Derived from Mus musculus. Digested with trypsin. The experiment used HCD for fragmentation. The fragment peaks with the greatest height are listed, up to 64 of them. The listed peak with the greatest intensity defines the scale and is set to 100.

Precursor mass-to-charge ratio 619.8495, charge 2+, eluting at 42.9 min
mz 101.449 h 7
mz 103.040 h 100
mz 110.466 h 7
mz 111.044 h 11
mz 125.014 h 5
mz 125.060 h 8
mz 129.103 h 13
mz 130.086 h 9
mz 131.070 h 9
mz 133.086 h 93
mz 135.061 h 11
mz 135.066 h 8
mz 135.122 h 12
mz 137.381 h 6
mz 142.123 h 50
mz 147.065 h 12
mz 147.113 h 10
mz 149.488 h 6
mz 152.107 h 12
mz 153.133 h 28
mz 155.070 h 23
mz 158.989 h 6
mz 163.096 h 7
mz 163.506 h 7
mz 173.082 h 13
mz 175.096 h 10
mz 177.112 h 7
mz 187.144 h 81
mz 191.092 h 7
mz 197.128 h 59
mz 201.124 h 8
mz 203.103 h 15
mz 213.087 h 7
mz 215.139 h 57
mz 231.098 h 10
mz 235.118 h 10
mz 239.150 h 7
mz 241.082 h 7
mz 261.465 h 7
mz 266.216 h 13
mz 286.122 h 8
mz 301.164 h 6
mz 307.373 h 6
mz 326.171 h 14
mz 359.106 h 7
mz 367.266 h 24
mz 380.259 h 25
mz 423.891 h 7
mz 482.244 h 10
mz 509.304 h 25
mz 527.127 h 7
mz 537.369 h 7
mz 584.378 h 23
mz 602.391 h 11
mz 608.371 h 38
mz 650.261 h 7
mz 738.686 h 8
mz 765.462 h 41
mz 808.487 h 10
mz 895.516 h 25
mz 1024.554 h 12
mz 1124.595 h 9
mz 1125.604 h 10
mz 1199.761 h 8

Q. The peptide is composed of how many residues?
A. Number of residues: 11.

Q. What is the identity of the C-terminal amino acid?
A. K = lysine.

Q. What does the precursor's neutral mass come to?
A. Subtract 1.00728 from the m/z and multiply the result by 2: 1237.684 Da.

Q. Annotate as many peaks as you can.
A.
  153.133 y1 +K(+6)
  266.216 y2 +L
  380.259 y3 +N
  509.304 y4 +E
  608.371 y5 +V
  808.487 y7 +SI
  895.516 y8 +S
  1024.554 y9 +E
  1125.604 y10 +T
  215.139 b2 +IT
  135.122 y1-18
  197.128 b2-18
  326.171 b3-18
  187.144 a2

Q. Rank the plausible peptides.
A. ITESSIVENLK(+6) (firm, 99%)